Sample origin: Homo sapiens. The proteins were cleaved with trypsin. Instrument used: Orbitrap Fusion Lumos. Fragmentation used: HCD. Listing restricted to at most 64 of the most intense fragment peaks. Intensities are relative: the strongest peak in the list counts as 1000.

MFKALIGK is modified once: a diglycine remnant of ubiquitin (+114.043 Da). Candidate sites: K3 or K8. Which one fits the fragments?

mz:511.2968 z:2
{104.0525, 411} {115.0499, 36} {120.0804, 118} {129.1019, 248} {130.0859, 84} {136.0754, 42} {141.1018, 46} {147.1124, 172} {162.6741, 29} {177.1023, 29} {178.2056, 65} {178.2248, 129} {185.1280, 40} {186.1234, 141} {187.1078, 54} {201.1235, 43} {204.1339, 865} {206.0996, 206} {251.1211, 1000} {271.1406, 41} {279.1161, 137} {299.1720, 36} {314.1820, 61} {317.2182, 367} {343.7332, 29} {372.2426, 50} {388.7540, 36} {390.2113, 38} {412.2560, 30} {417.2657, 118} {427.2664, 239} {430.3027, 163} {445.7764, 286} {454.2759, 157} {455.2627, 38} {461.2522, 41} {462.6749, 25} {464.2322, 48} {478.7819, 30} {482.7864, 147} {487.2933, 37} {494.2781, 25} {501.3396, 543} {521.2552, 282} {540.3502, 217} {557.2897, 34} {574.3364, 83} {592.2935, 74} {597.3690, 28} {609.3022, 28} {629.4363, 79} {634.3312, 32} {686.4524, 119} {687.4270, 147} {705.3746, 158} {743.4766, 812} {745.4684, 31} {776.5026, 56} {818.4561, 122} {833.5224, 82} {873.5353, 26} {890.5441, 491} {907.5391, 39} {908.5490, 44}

K3 bears the modification, and the peptide is MFK[GG]ALIGK. There is a fit between y2 at 204.1339, y3 at 317.2182 and y5 at 501.3396 and K3, and none between y2 at 204.1339, y3 at 317.2182 and y5 at 501.3396 and K8.

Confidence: 99%
Peak identities: [(104.0525, "M immonium"), (120.0804, "F immonium"), (129.1019, "y1-18"), (130.0859, "y1-17"), (147.1124, "y1"), (185.1280, "internal AL"), (186.1234, "y2-18"), (187.1078, "y2-17"), (204.1339, "y2"), (251.1211, "a2"), (279.1161, "b2"), (314.1820, "internal K[GG]A"), (317.2182, "y3"), (372.2426, "y6^2"), (390.2113, "internal FK[GG]"), (427.2664, "internal K[GG]AL"), (430.3027, "y4"), (445.7764, "y7^2"), (461.2522, "internal FK[GG]A"), (501.3396, "y5"), (521.2552, "b3"), (540.3502, "internal K[GG]ALI"), (574.3364, "internal FK[GG]AL"), (592.2935, "b4"), (705.3746, "b5"), (743.4766, "y6"), (818.4561, "b6"), (890.5441, "y7")]